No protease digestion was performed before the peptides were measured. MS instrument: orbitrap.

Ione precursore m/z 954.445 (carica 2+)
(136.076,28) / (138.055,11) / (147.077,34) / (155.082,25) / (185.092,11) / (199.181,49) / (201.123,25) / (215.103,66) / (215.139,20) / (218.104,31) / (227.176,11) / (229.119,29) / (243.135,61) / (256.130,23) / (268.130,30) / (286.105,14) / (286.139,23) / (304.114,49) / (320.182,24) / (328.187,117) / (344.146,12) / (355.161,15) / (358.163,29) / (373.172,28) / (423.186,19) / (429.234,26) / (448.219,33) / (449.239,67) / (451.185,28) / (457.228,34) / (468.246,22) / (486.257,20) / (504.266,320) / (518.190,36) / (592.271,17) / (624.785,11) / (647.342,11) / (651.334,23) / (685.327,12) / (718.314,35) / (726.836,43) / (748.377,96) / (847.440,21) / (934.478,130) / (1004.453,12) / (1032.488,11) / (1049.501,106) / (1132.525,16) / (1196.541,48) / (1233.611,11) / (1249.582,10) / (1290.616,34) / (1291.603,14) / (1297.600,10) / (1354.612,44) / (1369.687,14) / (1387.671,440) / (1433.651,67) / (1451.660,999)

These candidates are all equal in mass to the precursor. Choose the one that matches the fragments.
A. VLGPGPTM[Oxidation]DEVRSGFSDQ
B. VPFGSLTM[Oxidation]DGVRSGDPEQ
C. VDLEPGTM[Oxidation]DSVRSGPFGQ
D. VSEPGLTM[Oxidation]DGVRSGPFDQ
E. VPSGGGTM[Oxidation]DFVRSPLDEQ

C, that is, VDLEPGTM[Oxidation]DSVRSGPFGQ.

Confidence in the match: near certain
Fragment assignments: y1 = 147.077, y4 = 448.219, y6 = 592.271, y7 = 748.377, y8 = 847.440, y9 = 934.478, y10 = 1049.501, y11 = 1196.541, y12 = 1297.600, y13 = 1354.612, y14 = 1451.660, b2 = 215.103, b3 = 328.187, b4 = 457.228, y10-NH3 = 1032.488, y13-CH4SO = 1290.616, y14-CH4SO = 1387.671, y14-H2O = 1433.651, a4 = 429.234, int(PG) = 155.082, int(DL-CO) = 201.123, int(LE-CO) = 215.139, int(DL) = 229.119, int(LE) = 243.135, int(PGT) = 256.130, int(DLE) = 358.163, int(PGTM[Oxidation]D) = 518.190